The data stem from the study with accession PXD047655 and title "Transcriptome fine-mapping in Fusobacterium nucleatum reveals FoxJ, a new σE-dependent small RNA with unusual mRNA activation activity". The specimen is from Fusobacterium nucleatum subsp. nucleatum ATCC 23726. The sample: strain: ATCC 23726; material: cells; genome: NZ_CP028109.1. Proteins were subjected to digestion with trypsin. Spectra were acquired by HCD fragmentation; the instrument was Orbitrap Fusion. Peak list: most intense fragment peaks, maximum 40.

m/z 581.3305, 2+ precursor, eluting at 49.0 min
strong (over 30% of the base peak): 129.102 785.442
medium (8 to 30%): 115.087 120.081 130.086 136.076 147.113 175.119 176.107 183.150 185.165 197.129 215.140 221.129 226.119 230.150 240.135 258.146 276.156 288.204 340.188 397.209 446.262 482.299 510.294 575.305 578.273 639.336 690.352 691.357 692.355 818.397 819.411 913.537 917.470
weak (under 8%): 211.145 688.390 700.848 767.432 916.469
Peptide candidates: {"FTKPIEGLEK": "99%"}
Modified residues: none
Elemental formula: C54H88N12O16
Mass error: +2.0 ppm
Explained intensity: 57%
Bonds covered: 7 of 9
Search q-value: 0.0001
From protein: Autotransporter beta-domain protein (HMPREF0397_0697, D5RBW2)
Position in protein: 1751-1760
Species: Fusobacterium nucleatum
Order not shown by the fragments: F1-T2, G7-L8
Ions assigned:
y1 147.113
y2 276.156
y4 446.262
y5 575.305
y6 688.390
y7 785.442
y8 913.537
y1-H2O 129.102
y1-NH3 130.086
y2-H2O 258.146
y7-H2O 767.432
a2 221.129
PIE internal 340.188
PIEG internal 397.209
PIEGL internal 510.294
PIEGLE internal 639.336
Imm-F 120.081